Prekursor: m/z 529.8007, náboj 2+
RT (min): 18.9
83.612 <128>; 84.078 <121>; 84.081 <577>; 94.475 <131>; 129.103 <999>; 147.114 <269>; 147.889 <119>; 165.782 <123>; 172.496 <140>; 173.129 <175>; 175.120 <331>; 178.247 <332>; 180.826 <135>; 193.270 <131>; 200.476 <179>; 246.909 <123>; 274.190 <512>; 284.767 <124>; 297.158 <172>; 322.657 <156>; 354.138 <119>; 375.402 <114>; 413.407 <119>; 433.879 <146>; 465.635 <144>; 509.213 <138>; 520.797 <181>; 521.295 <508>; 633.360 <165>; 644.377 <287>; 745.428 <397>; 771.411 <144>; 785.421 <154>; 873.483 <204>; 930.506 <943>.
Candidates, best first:
1. KGQTLQEVR: 99%
Modified residues: none | Calculated monoisotopic mass: 1057.5880 Da | Precursor mass error: -1.1 ppm | Explained intensity: 49% | Bond coverage: 6 of 8 | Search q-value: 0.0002
Matched peaks:
83.612 <128> = unassigned; 84.078 <121> = unassigned; 84.081 <577> = imm K-NH3; 94.475 <131> = unassigned; 129.103 <999> = unassigned; 147.114 <269> = unassigned; 147.889 <119> = unassigned; 165.782 <123> = unassigned; 172.496 <140> = unassigned; 173.129 <175> = unassigned; 175.120 <331> = y(1); 178.247 <332> = unassigned; 180.826 <135> = unassigned; 193.270 <131> = unassigned; 200.476 <179> = unassigned; 246.909 <123> = unassigned; 274.190 <512> = y(2); 284.767 <124> = unassigned; 297.158 <172> = b(3)-NH3; 322.657 <156> = unassigned; 354.138 <119> = unassigned; 375.402 <114> = unassigned; 413.407 <119> = unassigned; 433.879 <146> = unassigned; 465.635 <144> = unassigned; 509.213 <138> = unassigned; 520.797 <181> = precursor-H2O²⁺; 521.295 <508> = precursor-NH3²⁺; 633.360 <165> = unassigned; 644.377 <287> = y(5); 745.428 <397> = y(6); 771.411 <144> = unassigned; 785.421 <154> = b(7); 873.483 <204> = y(7); 930.506 <943> = y(8).

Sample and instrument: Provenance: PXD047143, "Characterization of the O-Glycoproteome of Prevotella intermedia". The sample is from Prevotella intermedia ATCC 25611 = DSM 20706. The digest was prepared with trypsin. The instrument used was Orbitrap Fusion Lumos.